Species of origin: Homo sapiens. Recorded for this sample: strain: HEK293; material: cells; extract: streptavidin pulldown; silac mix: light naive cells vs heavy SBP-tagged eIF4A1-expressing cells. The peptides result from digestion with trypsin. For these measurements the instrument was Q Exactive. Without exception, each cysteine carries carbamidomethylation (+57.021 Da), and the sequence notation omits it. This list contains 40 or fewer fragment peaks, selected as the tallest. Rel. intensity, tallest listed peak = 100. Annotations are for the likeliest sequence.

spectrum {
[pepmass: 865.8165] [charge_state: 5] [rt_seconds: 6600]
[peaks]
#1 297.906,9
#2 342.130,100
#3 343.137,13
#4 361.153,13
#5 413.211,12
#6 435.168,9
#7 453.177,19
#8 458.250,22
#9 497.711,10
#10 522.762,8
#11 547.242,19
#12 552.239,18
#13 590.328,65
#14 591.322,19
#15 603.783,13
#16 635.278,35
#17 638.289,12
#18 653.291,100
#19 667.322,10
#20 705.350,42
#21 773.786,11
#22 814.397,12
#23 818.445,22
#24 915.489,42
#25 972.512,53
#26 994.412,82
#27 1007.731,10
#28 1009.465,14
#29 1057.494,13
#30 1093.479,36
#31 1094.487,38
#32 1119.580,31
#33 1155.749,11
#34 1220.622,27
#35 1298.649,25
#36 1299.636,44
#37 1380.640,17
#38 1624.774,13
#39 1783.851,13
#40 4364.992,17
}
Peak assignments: 590.328 y_5, 705.350 y_6, 818.445 y_7, 915.489 y_8, 458.250 y_8++, 972.512 y_9, 1119.580 y_10, 1220.622 y_11, 1298.649 y_23++, 453.177 b_4, 552.239 b_5, 653.291 b_6, 994.412 b_9, 497.711 b_9++, 1093.479 b_10, 547.242 b_10++, 603.783 b_11++, 1094.487 b_20++, 435.168 b_4-H2O, 635.278 b_6-H2O, 638.289 b_12-H2O++, 342.130 int. PED, 361.153 int. SAAM, 667.322 int. PDVFAH
Candidate: HGEEVTPEDVLSAAMYPDVFAHFKDFTATFGPLDSLNTR (confidence 0.90)
Theoretical neutral mass: 4324.0423 Da
Bond coverage: 15 of 38
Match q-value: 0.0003
Protein's organism: Homo sapiens
Stretches of unproven order: H1-E4, P7-D9, S12-Y16, P17-F20, A21-A28, S35-R39